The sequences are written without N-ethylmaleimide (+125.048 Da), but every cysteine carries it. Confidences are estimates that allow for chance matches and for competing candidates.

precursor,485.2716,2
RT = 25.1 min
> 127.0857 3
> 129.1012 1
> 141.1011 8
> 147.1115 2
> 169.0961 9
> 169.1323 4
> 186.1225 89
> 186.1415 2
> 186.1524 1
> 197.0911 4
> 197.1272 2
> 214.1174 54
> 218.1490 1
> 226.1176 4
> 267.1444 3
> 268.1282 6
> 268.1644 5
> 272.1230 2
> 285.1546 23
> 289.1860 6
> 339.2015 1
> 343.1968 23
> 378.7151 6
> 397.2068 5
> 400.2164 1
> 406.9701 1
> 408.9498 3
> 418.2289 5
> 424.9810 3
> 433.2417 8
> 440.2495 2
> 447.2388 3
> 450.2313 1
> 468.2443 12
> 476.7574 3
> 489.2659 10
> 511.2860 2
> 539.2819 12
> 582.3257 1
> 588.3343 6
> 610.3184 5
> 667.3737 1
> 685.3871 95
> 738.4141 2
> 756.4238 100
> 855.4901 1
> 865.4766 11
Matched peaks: 147.1115: y1 +K, 218.1490: y2 +A, 289.1860: y3 +A, 418.2289: y4 +E, 489.2659: y5 +A, 588.3343: y6 +V, 685.3871: y7 +P, 343.1968: y7++, 756.4238: y8 +A, 378.7151: y8++, 855.4901: y9 +V, 214.1174: b2 +NV, 285.1546: b3 +A, 129.1012: y1-H2O, 400.2164: y4-H2O, 667.3737: y7-H2O, 738.4141: y8-H2O, 197.0911: b2-NH3, 267.1444: b3-H2O, 268.1282: b3-NH3, 186.1225: a2, 476.7574: parent-NH3++, 141.1011: int AP-CO, 169.0961: int AP, 169.1323: int PV-CO, 197.1272: int PV, 268.1644: int VAP, 272.1230: int AEA, 339.2015: int APVA, 397.2068: int PVAE, 468.2443: int PVAEA, 539.2819: int PVAEAA
Interpretation: NVAPVAEAAK, 0.99
Elemental formula: C42H72N12O14; Monoisotopic mass: 968.5291 Da; Bond coverage: 9 of 9; Source protein: Uncharacterized protein (FGENESH: predicted gene_1.505, A0A0K3C4S4); Observed mass: 968.529 Da; Residues the ladder does not order: none

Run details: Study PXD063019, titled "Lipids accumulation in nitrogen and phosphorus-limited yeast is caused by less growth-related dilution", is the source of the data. Species in the dataset: Yarrowia lipolytica and Rhodotorula toruloides. Conditions of this sample: strain: IFO0880; material: cells; method: label-free data-dependent acquisition, Orbitrap Fusion Lumos. Digestion enzyme: trypsin. MS2 fragmentation method: HCD.